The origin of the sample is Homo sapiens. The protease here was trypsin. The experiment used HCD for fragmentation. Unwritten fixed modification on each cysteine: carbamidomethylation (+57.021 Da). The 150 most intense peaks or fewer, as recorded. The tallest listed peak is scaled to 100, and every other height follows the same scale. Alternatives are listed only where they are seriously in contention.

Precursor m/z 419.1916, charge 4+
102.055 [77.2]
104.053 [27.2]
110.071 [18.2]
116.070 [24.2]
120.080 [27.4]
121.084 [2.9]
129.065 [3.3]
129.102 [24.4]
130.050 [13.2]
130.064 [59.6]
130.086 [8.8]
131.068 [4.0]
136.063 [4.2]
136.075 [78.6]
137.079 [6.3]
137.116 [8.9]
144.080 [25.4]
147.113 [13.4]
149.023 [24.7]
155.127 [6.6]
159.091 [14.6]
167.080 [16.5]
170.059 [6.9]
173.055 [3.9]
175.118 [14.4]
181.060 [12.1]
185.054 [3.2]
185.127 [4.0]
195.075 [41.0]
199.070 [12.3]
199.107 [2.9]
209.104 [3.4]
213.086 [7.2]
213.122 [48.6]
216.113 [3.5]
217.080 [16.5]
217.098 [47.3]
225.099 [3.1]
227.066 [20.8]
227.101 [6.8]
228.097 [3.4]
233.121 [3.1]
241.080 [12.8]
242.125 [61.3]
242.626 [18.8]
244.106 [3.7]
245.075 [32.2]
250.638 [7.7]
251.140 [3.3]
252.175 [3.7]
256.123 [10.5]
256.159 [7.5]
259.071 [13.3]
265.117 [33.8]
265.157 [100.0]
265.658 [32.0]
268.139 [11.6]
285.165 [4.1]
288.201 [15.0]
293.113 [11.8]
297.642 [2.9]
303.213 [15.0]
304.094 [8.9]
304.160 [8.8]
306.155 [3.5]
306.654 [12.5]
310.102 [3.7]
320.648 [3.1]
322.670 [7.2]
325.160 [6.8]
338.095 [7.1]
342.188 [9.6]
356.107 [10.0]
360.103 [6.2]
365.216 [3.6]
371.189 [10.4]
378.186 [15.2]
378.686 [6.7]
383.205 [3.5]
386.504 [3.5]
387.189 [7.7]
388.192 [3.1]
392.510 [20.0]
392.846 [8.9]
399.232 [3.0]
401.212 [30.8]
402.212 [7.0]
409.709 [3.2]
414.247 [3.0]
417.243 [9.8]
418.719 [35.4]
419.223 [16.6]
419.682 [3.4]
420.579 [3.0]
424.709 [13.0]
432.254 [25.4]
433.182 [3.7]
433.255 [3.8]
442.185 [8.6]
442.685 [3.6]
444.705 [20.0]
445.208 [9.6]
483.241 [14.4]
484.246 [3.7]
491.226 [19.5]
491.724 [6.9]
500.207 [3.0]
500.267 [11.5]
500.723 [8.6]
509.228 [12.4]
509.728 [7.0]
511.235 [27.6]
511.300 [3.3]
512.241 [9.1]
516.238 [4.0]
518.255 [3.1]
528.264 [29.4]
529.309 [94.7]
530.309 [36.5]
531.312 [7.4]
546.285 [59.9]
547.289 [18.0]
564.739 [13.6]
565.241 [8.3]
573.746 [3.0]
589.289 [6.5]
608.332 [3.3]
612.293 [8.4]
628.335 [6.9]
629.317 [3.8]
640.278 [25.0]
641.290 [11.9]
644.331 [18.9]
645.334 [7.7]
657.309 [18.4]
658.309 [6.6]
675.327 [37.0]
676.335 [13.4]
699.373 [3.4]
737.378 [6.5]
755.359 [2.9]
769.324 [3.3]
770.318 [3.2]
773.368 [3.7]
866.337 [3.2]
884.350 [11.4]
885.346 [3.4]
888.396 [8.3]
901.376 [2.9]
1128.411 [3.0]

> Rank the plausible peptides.
QRGWEEDEDPERK
Confidence: almost certain, 99%

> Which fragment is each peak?
265.157 y4++, 529.309 y4, 102.055 E immonium, 530.309 y4 isotope, 265.658 y4++ isotope, 528.264 b4, 511.235 b4-NH3, 432.254 y3, 640.278 b5-NH3, 129.102 y1-H2O, 444.705 y7++, 644.331 y5, 657.309 b5, 378.186 y6-H2O++, 303.213 y2, 159.091 W immonium, 564.739 y9-H2O++, 147.113 y1, 509.228 y8++, 268.139 b2-NH3, 500.267 a4, 884.350 b7-NH3, 256.123 b4-NH3++, 445.208 y7++ isotope, 342.188 b3, 512.241 b4-NH3 isotope, 130.086 y1-NH3, 442.185 b7-H2O++, 500.723 y8-NH3++, 888.396 y7, 565.241 y9-H2O++ isotope, 645.334 y5 isotope, 387.189 y6++, 531.312 y4 2nd isotope, 322.670 y5++, 509.728 y8++ isotope, 325.160 b3-NH3, 378.686 y6-H2O++ isotope, 658.309 b5 isotope, 360.103 int DED, 285.165 b2, 433.255 y3 isotope, 773.368 y6, 442.685 b7-H2O++ isotope, 383.205 int PER, 885.346 b7-NH3 isotope, 769.324 b6-NH3, 511.300 y4-H2O, 320.648 b5-NH3++, 573.746 y9++, 1128.411 b9-NH3, 414.247 y3-H2O, 901.376 b7, 755.359 y6-H2O